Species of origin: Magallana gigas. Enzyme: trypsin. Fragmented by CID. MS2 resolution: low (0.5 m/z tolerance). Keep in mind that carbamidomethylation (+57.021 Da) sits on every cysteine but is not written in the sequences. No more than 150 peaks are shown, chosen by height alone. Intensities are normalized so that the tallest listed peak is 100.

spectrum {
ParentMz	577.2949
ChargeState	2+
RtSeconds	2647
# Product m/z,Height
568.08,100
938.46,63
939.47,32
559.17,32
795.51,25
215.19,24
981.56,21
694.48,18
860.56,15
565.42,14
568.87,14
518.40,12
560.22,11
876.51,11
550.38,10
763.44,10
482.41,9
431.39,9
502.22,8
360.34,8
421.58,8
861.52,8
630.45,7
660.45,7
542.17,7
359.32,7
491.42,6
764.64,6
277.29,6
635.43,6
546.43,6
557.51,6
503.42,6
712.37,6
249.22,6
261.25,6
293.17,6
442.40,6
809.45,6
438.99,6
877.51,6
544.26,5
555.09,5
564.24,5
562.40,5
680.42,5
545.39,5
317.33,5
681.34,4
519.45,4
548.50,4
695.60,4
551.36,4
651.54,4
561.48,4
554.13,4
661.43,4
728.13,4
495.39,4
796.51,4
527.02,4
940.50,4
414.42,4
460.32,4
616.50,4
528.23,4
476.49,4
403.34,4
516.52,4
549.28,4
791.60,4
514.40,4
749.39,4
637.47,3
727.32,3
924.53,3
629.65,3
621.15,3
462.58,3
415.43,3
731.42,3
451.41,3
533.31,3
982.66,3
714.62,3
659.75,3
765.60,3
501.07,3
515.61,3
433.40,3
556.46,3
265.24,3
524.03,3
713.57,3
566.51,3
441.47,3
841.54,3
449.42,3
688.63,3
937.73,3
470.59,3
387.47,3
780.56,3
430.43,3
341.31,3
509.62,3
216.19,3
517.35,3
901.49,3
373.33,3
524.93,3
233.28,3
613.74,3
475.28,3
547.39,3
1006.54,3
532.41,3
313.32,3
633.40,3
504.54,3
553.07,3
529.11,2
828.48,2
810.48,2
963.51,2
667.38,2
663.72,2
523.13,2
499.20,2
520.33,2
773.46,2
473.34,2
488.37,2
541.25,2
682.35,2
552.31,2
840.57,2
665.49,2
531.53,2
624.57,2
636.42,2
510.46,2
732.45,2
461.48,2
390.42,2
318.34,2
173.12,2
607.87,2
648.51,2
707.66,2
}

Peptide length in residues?
Peptide length = 11 residues.

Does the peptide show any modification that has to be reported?
No reportable modification.

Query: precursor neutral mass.
Evaluating 2 × (m/z − 1.00728) gives 1152.575 Da.

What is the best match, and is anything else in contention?
TAGETGSYLVR
Conf.: almost certain

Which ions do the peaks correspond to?
550.38,y4
637.47,y5
694.48,y6
795.51,y7
924.53,y8
981.56,y9
173.12,b2
460.32,b5
482.41,y9-H2O++
568.08,precursor-H2O++
551.36,y4 iso1
695.60,y6 iso1
796.51,y7 iso1
982.66,y9 iso1

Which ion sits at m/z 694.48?
Identity of m/z 694.48: y6 - the last 6 residues (GSYLVR), charge 1+.

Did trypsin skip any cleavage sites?
None present.